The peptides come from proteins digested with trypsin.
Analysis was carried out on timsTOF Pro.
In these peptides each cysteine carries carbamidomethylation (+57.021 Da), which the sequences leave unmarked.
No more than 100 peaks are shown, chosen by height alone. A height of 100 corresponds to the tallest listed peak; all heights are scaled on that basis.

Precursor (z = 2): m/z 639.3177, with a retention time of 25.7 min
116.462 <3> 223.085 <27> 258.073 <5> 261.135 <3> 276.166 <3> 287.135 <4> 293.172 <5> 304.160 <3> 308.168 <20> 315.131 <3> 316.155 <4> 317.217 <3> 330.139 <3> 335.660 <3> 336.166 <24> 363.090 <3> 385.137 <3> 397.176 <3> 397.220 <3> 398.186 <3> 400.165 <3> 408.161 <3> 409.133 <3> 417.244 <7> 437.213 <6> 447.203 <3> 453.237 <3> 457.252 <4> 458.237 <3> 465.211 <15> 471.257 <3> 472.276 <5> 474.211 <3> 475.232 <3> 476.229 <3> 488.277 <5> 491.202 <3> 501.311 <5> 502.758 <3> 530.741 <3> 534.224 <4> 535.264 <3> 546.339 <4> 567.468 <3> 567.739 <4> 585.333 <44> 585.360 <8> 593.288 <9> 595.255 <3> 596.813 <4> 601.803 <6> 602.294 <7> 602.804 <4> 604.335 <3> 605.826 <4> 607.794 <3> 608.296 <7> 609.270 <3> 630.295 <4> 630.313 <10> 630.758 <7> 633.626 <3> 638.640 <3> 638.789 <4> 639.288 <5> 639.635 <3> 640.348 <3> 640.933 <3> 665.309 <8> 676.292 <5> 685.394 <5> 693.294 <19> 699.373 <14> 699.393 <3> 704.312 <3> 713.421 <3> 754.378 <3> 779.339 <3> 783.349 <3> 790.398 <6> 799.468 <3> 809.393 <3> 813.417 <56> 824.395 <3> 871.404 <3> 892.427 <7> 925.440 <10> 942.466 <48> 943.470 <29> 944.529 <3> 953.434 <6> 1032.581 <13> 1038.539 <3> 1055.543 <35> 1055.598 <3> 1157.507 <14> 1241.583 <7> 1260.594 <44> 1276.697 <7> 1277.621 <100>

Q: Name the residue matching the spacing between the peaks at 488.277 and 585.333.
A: The residue mass of proline (P) is 97.053, which matches the gap of 97.056.

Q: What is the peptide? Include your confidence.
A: (+27.99)-GHLENNPALER
Match probability: 0.90
Alternatives: none in contention

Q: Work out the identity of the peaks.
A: 223.085 [b2+], 287.135 [y2-NH3+], 293.172 [y5++], 304.160 [y2+], 308.168 [a3+], 336.166 [b3+], 417.244 [y3+], 437.213 [a4+], 447.203 [b4-H2O+], 465.211 [b4+], 471.257 [y4-NH3+], 488.277 [y4+], 585.333 [y5+], 596.813 [y10++], 630.313 [precursor-H2O++], 693.294 [b6+], 699.373 [y6+], 813.417 [y7+], 925.440 [y8-NH3+], 942.466 [y8+], 943.470 [y8+ M+1], 1055.543 [y9+], 1277.621 [precursor+]

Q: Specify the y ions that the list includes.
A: y2, y3, y4, y5, y6, y7, y8, y9 and y10.

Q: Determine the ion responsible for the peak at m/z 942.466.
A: m/z 942.466 is assigned as y8+, that is, the last 8 residues (ENNPALER), charge 1+.

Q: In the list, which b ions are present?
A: b2, b3, b4 and b6.